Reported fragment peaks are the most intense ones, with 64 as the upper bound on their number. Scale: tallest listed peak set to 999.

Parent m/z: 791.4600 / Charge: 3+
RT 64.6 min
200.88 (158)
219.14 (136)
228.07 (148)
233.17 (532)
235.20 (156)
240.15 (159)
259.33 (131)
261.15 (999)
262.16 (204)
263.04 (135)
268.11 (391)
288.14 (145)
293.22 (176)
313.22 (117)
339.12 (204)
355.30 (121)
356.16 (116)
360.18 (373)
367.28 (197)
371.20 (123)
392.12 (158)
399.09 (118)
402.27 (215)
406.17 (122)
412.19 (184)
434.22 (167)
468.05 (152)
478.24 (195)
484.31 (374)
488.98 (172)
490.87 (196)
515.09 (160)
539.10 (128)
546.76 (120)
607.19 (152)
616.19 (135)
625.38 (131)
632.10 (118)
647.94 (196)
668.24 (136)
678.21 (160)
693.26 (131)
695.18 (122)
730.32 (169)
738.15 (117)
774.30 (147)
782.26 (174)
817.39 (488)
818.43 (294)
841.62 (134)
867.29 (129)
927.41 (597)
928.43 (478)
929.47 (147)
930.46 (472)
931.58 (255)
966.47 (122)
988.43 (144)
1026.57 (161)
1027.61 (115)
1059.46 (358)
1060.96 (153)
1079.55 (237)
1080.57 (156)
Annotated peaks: {"259.33": "y4^2", "927.41": "y8", "1026.57": "y9", "478.24": "b4", "625.38": "b5", "313.22": "b5^2", "867.29": "b7", "434.22": "b7^2", "966.47": "b8", "1079.55": "b9", "371.20": "y3-H2O", "607.19": "b5-H2O", "1027.61": "y9 iso1", "1080.57": "b9 iso1"}
First choice: HKPDFIEVLPGIVPSLIQEIK (probable, 90%)
PTMs: none
Formula: C112H182N26O30
Monoisotopic mass: 2371.3515 Da
Error: +2.8 ppm
Intensity explained: 19%
Backbone bonds with an ion: 8 of 20
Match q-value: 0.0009
Protein: Glycerol uptake operon antiterminator regulatory protein (glpP, P30300)
Protein positions: 123-143
Measured neutral mass: 2371.358 Da

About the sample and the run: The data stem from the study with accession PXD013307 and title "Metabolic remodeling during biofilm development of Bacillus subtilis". Sample source (organism): Bacillus subtilis subsp. subtilis NCIB 3610 = ATCC 6051 = DSM 10. Recorded for this sample: strain: NCIB 3610; material: pellicle biofilm cells; time: 32 h. Cleavage enzyme: trypsin. Which fragmentation method? HCD. Fragment masses are of low resolution, good to about 0.5 m/z.